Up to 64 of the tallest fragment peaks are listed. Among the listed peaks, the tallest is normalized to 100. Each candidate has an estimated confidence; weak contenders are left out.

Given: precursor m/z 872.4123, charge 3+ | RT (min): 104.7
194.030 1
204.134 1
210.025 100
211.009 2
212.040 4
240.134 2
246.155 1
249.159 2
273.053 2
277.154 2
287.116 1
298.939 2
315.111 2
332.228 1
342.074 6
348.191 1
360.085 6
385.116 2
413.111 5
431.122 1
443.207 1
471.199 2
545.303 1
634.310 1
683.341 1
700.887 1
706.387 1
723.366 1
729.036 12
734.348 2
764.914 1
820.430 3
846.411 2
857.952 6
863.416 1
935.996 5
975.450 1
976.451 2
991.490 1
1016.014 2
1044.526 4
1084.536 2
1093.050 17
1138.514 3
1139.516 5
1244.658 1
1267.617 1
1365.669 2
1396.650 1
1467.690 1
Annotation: y2 (204.134); y3 (332.228); y6 (706.387); y7 (820.430); y11 (1244.658); y12++ (700.887); y13++ (764.914); y14++ (857.952); y16++ (935.996); y17++ (1016.014); y18++ (1044.526); y19++ (1093.050); b2 (273.053); b3 (360.085); b4 (431.122); y19-NH3++ (1084.536); b3-H2O (342.074); b4-H2O (413.111); internal PGC[Carbamidomethyl] (315.111); internal PGC[Carbamidomethyl]GV (471.199)
What it could be:
#1 C[Pyro-carbamidomethyl]ESAPGC[Carbamidomethyl]GVWQRPVIDNPNYKGK (prob. 75%)

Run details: The study's record names Homo sapiens and Mus musculus. The protease here was trypsin. The instrument used was Q Exactive.